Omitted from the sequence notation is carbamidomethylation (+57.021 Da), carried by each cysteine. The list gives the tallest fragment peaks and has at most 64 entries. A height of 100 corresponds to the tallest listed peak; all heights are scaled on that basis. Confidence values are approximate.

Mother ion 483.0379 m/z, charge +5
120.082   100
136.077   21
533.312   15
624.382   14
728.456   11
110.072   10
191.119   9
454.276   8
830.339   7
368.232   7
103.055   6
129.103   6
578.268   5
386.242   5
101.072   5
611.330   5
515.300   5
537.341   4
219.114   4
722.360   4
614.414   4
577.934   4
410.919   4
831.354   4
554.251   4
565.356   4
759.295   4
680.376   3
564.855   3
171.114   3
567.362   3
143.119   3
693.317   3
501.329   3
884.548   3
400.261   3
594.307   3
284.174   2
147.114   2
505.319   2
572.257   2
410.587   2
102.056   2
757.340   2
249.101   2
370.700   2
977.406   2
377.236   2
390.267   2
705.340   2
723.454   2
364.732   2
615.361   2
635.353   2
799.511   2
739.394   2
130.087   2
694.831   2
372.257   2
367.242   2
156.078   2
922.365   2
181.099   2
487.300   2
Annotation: y1 = 147.114, y2 = 284.174, y5 = 611.330, y6 = 739.394, y12^2+ = 757.340, y13^3+ = 554.251, y14^3+ = 577.934, b4 = 386.242, b5 = 533.312, b6 = 680.376, y1-18 = 129.103, y1-17 = 130.087, y5-17 = 594.307, y6-17 = 722.360, y9-17^2+ = 572.257, b4-18 = 368.232, b5-18 = 515.300, a5 = 505.319, internal GL-28 = 143.119, internal GL = 171.114, internal FA-28 = 191.119, internal FA = 219.114, Q immonium = 101.072, E immonium = 102.056, H immonium = 110.072, F immonium = 120.082, Y immonium = 136.077, y14^3+ 13C = 578.268
Possible peptides:
1) KGLSFFAFEHSEEYQQAQHK	fairly confident, 90%
Elemental formula: C110H155N29O33 | Calculated monoisotopic mass: 2410.1342 Da | Share of listed intensity explained: 67% | From protein: Ribosome quality control complex subunit TCF25 (TCF25, Q9BQ70) | Location: 243-262 | Neutral mass: 2410.153 Da

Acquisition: The sample was prepared from Homo sapiens. Sample details: extract: whole proteome; method: triplex SILAC (light/medium/heavy), basic reversed-phase fractionation, Q Exactive; silac mix: light DMSO, medium lenalidomide 1 uM, heavy lenalidomide 10 uM; fraction: 16. Protease used: trypsin. Method used for fragmentation: HCD.